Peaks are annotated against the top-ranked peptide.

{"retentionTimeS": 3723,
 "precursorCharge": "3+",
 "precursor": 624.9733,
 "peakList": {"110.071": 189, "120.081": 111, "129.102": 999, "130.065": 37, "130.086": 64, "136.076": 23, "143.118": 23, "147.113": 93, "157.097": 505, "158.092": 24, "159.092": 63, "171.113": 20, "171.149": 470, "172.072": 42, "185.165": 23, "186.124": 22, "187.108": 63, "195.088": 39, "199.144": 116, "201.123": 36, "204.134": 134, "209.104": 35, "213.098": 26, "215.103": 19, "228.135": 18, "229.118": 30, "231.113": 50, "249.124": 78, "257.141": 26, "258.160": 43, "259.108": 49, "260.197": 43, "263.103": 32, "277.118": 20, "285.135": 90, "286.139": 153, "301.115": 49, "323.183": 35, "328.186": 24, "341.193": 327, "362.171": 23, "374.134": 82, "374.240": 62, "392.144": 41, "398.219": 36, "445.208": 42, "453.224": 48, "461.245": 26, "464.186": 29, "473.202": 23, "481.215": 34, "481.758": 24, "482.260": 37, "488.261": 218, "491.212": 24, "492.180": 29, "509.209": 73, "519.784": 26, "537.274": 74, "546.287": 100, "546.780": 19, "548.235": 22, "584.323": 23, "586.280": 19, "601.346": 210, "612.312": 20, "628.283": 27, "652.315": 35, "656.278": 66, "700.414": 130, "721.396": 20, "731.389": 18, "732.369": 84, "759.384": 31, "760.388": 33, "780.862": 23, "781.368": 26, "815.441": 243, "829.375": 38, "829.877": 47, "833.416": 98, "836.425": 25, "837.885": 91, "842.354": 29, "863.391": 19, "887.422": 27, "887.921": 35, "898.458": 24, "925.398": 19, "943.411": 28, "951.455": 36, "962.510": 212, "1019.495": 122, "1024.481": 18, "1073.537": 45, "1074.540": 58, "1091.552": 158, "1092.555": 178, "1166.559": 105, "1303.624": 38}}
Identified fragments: 147.113 [y(1)]; 260.197 [y(2)]; 374.240 [y(3)]; 546.287 [y(5)]; 732.369 [y(6)]; 833.416 [y(7)]; 1019.495 [y(8)]; 1166.559 [y(9)]; 1303.624 [y(10)]; 652.315 [y(10)++]; 780.862 [y(13)++]; 837.885 [y(14)++]; 887.422 [y(15)++]; 199.144 [b(2)]; 129.102 [y(1)-H2O]; 130.086 [y(1)-NH3]; 829.375 [y(14)-NH3++]; 171.149 [a(2)]; 301.115 [int(NGE)]; 110.071 [imm(H)]; 120.081 [imm(F)]; 159.092 [imm(W)]; 781.368 [y(13)++ isotope]; 829.877 [y(14)-NH3++ isotope]; 887.921 [y(15)++ isotope]
Proposed peptide: VVNGEAHFWTWGDNLK - 99%
Calculated mass: 1871.8955 Da
Intensity explained: 40%
Observed mass: 1871.898 Da
Probable co-eluting peptide: GVEFDVLFHGK (2+), giving 157.097 [b(2)]; 204.134 [y(2)]; 286.139 [b(3)]; 341.193 [y(3)]; 488.261 [y(4)]; 548.235 [b(5)]; 601.346 [y(5)]; 700.414 [y(6)]; 760.388 [b(7)]; 815.441 [y(7)]; 962.510 [y(8)]; 1091.552 [y(9)]

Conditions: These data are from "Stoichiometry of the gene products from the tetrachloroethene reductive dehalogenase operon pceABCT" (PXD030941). organism=Dehalobacter restrictus. enzyme=trypsin. MS/MS on Orbitrap Exploris 480, fragmentation by HCD.